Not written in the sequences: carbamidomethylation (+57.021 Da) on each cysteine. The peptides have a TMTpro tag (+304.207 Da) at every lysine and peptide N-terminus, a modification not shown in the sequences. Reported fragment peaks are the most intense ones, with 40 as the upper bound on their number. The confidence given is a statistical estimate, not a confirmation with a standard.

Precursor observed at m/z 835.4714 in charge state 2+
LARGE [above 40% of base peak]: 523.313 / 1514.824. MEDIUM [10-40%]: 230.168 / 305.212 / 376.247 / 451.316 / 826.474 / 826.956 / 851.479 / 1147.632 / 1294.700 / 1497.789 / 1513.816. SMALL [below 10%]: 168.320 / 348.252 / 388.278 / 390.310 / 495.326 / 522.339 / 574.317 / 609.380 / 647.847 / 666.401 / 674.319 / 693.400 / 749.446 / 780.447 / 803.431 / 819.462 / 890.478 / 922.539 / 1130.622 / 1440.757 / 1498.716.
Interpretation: AFPQAANGSAK - confident
PTMs: only the fixed ones
Calculated mass: 1668.9444 Da
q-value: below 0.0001
Matched peaks:
523.313  b2
1147.632  y9
376.247  b1
826.956  precursor-NH3^2
451.316  y1
826.474  precursor-H2O^2
1294.700  y10
305.212  whole tag
851.479  y6
348.252  a1
780.447  y5
922.539  y7
495.326  a2
819.462  b5
1130.622  y9-NH3
666.401  y4
647.847  y10^2
574.317  y9^2
609.380  y3

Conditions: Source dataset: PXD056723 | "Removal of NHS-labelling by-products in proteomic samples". Organisms in this study: Homo sapiens and Bos taurus. The sample: strain: Expi293; material: cell line tryptic peptides; treatment: Tris quench. The peptides come from proteins digested with trypsin. The spectra come from Orbitrap Ascend, and fragmentation was by HCD.